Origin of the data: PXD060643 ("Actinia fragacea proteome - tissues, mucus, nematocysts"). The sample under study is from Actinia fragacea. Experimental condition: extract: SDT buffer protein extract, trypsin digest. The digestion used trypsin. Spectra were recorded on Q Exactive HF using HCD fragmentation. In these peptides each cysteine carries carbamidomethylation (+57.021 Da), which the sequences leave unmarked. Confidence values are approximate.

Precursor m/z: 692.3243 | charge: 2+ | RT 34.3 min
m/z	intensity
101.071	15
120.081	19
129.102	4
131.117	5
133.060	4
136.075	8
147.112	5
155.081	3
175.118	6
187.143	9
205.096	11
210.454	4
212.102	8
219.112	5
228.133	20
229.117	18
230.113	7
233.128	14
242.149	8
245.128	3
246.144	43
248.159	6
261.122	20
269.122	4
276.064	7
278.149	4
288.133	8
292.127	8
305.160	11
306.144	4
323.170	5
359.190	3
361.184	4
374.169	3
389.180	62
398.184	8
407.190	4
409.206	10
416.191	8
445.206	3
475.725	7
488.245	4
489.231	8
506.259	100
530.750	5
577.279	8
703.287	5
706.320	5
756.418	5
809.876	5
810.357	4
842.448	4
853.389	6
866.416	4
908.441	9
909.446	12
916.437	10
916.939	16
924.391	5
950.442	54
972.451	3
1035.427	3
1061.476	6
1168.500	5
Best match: FGTQPFEAEETK [99%]
PTMs: none
Molecular formula: C62H90N14O22
Theoretical neutral mass: 1382.6354 Da
Error: -1.0 ppm
Share of listed intensity explained: 28%
Precursor neutral mass: 1382.634 Da
Order taken from the database: F1-G2, A8-E10
Fragment ions:
101.071: imm Q
120.081: imm F
129.102: y1-H2O
147.112: y1
205.096: b2
248.159: y2
278.149: a3
288.133: b3-H2O
306.144: b3
359.190: y3-H2O
374.169: PFE internal
416.191: b4-H2O
445.206: PFEA internal
475.725: y8(2+)
530.750: y9-H2O(2+)
577.279: y5
703.287: PFEAEE internal
706.320: y6
853.389: y7
950.442: y8
1061.476: y9-NH3